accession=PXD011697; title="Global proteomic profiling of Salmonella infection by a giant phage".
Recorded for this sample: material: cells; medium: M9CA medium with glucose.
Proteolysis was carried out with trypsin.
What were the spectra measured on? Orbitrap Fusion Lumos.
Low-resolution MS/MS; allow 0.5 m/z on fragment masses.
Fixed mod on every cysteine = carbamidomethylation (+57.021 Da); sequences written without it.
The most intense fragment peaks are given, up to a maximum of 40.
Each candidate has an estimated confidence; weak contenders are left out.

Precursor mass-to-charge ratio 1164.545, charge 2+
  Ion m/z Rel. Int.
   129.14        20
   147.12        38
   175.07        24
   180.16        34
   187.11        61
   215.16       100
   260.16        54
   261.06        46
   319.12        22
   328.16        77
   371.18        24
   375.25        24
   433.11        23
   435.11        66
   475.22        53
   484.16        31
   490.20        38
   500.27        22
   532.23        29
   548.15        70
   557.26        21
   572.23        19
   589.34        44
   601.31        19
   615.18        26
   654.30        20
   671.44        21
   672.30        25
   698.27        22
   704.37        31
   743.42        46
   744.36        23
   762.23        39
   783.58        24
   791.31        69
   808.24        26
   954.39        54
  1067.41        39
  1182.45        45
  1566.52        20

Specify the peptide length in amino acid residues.
It has 21 residues.

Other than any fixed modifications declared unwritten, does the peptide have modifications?
Yes - oxidation on M4.

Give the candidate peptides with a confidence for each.
1. TLLM[Oxidation]GDDPTSVDLYSDVDDIK (confidence 0.99)

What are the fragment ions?
b(2) 215.16, b(3) 328.16, y(7) 791.31, a(2) 187.11, y(8) 954.39, y(2) 260.16, b(4) 475.22, y(10) 1182.45, y(5) 589.34, y(9) 1067.41, b(7) 762.23, y(4) 490.20, y(1) 147.12, y(6) 704.37, b(5) 532.23, y(3) 375.25, y(14) 1566.52, y(1)-H2O 129.14, y(5)-NH3 572.23

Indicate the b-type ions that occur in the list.
b2, b3, b4, b5 and b7.